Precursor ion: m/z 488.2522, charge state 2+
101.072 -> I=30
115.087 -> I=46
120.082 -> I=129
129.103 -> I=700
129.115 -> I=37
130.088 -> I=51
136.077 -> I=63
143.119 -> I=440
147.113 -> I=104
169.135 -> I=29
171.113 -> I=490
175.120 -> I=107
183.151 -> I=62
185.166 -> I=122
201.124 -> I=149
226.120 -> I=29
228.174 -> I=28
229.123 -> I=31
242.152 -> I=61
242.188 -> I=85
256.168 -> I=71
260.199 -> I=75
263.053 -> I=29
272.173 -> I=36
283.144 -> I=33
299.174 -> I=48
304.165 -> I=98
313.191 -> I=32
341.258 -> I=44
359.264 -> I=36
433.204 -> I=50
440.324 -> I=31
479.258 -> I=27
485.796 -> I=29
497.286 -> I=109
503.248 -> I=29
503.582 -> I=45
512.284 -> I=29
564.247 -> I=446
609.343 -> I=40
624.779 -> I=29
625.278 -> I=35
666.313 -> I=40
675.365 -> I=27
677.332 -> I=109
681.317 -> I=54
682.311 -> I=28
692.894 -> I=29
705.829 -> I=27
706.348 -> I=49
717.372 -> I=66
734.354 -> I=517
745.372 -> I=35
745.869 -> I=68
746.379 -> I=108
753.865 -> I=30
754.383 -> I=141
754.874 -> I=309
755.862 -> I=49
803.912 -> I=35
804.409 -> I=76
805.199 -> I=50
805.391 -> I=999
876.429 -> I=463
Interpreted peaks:
ion	m/z
y1	175.120
y2	304.165
y3	433.204
y4	564.247
y5	677.332
y6	734.354
y7	805.391
y8	876.429
b2	171.113
b3	242.152
b4	299.174
a2	143.119
internal AAGI	313.191
imm R	129.115
Ranked matches:
* VAAGIMEER (very strong)
Modified residues: none
Chemical formula: C40H70N12O14S
Theoretical neutral mass: 974.4855 Da
Precursor mass error: +4.4 ppm
Matched intensity: 52%
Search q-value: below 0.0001
Protein match: Negative regulator of flagellin synthesis (SAMN02745219_01600, A0A1M6FYY7)
Order taken from the database: none

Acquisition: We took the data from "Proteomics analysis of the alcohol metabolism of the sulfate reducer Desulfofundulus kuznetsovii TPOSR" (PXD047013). The analysed material came from Desulfofundulus sp. TPOSR. Sample details: strain: TPOSR (DSM 110707); genome: GCF_011393055.1; material: cells; treatment: lactate (20 mM) as electron donor; time: mid-exponential phase. Proteins were cut into peptides with trypsin. The instrument in this experiment was Orbitrap Exploris 480; ions were fragmented by HCD.